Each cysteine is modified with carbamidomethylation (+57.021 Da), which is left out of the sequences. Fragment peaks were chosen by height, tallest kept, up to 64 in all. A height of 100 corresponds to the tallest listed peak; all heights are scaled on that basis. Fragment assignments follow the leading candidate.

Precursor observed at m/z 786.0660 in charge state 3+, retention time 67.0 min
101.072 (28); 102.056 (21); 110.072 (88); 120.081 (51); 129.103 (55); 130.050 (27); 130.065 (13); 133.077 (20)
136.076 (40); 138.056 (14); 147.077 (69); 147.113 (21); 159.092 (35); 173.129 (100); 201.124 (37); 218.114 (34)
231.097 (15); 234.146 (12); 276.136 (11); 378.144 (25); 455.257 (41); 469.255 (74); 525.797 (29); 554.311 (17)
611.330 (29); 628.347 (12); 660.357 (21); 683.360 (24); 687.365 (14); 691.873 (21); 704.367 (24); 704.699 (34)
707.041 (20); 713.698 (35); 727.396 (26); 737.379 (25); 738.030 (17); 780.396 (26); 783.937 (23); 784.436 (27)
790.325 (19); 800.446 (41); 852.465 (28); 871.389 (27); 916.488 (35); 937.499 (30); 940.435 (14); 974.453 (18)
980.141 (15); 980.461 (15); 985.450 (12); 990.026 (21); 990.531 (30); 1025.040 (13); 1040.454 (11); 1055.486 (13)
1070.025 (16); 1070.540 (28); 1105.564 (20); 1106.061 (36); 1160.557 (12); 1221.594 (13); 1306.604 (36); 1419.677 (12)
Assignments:
101.072,imm Q
110.072,imm H
120.081,imm F
130.050,y1-NH3
147.077,y1
218.114,y2
276.136,internal FQ
378.144,y3
469.255,b8(2+)
525.797,b9(2+)
554.311,b10(2+)
683.360,b12-NH3(2+)
687.365,b6
691.873,b12(2+)
727.396,b13(2+)
780.396,parent-NH3(3+)
783.937,b14(2+)
784.436,b14(2+) iso1
790.325,y6
800.446,b7
852.465,b15(2+)
916.488,b16(2+)
937.499,b8
974.453,y8
990.026,b17(2+)
990.531,b17(2+) iso1
1070.025,b18(2+)
1105.564,b19(2+)
1106.061,b19(2+) iso1
1306.604,y11
1419.677,y12
Ranked matches:
  FSRPAQLHIGFQALHQFCAQ - confident
Calculated monoisotopic mass: 2355.1695 Da
Precursor error: +2.8 ppm
Cleavages seen: 13 of 19
Protein: Ubiquitin-like modifier-activating enzyme 1 (UBA1, P22314)
Location: 323-342
Measured neutral mass: 2355.176 Da
Order not fixed by the main ion series: F1-Q6, F11-Q12

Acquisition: Organism(s): Homo sapiens. The sample: extract: K-GG peptide immunoprecipitation. How were the ions fragmented? By HCD.